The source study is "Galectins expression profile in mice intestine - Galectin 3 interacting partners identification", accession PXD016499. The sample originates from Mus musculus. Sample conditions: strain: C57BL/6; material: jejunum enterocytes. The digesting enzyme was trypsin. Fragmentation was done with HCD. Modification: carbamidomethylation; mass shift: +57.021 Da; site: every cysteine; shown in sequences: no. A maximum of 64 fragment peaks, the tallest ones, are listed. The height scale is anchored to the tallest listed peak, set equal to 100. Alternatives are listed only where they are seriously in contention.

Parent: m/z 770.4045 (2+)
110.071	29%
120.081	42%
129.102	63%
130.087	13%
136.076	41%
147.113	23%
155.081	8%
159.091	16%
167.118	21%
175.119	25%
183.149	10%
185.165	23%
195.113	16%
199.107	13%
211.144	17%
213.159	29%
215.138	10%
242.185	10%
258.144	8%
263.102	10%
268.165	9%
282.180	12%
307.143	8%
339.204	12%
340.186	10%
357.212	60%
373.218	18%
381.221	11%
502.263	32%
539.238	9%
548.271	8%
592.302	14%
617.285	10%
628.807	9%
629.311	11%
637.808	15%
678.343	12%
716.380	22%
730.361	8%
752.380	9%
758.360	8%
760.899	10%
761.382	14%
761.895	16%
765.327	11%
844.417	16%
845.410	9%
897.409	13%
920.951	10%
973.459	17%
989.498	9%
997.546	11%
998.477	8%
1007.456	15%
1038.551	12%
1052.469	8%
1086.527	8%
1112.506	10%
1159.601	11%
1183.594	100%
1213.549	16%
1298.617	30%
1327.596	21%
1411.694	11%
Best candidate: KLDPLENLDEPTR [0.99]
Mods: none; Elemental formula: C66H110N18O24; Error: +0.3 ppm; Bond coverage: 11 of 12; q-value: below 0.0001; Protein: Zinc finger ZZ-type and EF-hand domain-containing protein 1 (Zzef1, Q5SSH7); Taxon: Mus musculus; Observed mass: 1538.794 Da; Order not fixed by the main ion series: P11-T12
Fragment ions: {"y10": 1183.59, "b3": 357.21, "y4": 502.26, "y11": 1298.62, "y1": 175.12, "y3": 373.22, "y8": 973.46, "y7": 844.42, "precursor-NH3++": 761.90, "y10++": 592.30, "b3-H2O": 339.20, "b9": 1038.55, "y12": 1411.69, "b2": 242.19, "b3-NH3": 340.19, "y5": 617.29, "y9": 1086.53, "y6": 730.36}